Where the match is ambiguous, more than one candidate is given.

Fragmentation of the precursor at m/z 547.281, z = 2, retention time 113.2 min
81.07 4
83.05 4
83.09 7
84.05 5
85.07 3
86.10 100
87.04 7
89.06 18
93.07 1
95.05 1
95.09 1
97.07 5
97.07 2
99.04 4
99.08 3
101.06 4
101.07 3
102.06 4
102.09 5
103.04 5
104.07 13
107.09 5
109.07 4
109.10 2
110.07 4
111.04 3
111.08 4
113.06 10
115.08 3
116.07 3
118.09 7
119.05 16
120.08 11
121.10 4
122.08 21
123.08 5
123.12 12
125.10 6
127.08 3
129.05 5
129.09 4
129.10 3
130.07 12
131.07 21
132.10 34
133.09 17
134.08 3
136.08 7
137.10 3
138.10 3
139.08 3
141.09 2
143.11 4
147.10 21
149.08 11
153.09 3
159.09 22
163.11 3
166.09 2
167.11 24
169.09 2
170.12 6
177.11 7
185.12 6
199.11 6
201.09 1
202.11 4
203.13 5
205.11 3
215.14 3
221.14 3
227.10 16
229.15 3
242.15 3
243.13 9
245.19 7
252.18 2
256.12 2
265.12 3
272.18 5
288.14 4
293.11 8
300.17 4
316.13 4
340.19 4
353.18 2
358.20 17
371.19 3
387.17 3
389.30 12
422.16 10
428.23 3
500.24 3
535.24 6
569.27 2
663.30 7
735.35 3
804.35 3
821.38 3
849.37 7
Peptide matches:
- YEELQWLL - 99%
Elemental formula: C53H76N10O15 | Explained intensity: 32% | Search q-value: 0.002 | Species: Homo sapiens | Residues the ladder does not order: Y1-E2
Assignments:
132.10: y1
245.19: y2
293.11: b2
422.16: b3
535.24: b4
663.30: b5
849.37: b6
265.12: a2
821.38: a6
353.18: internal ELQ-H2O
371.19: internal ELQ
428.23: internal LQW
84.05: E-H2O immonium
86.10: L/I immonium
101.07: Q immonium
102.06: E immonium
136.08: Y immonium
159.09: W immonium

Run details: This sample is of Homo sapiens origin. Sample conditions: strain: HMy2.C1R transfected with HLA-B*40:02; material: B lymphoblastoid cells; extract: HLA class I-bound peptides (W6/32 immunoaffinity, acid elution). Protease treatment was omitted before the peptides were measured. Fragment spectra were generated by HCD and measured on Q Exactive.